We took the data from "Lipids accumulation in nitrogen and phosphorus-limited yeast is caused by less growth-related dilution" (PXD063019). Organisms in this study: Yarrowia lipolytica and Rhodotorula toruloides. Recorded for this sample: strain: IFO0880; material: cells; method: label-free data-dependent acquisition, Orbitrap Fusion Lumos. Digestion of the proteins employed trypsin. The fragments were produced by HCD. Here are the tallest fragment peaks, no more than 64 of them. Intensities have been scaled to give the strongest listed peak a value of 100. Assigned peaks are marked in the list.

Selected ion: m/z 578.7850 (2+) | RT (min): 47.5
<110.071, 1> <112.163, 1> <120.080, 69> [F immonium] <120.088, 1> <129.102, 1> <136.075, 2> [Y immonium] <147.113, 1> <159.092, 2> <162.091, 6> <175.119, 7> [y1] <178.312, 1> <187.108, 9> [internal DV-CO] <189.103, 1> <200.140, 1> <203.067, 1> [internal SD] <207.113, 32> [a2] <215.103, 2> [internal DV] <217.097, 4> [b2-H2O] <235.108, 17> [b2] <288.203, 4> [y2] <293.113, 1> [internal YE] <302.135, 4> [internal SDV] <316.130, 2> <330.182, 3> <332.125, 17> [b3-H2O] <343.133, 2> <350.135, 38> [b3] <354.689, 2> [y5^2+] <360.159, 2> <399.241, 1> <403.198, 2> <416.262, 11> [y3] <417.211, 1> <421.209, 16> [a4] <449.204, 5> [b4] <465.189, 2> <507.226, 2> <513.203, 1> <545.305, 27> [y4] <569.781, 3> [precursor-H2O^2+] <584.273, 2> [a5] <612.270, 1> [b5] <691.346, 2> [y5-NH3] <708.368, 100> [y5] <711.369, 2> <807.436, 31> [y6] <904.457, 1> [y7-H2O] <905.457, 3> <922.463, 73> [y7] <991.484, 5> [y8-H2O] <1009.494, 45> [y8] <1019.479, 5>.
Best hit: FSDVYEQLR
Assignment confidence: 0.99
Explained intensity: 92%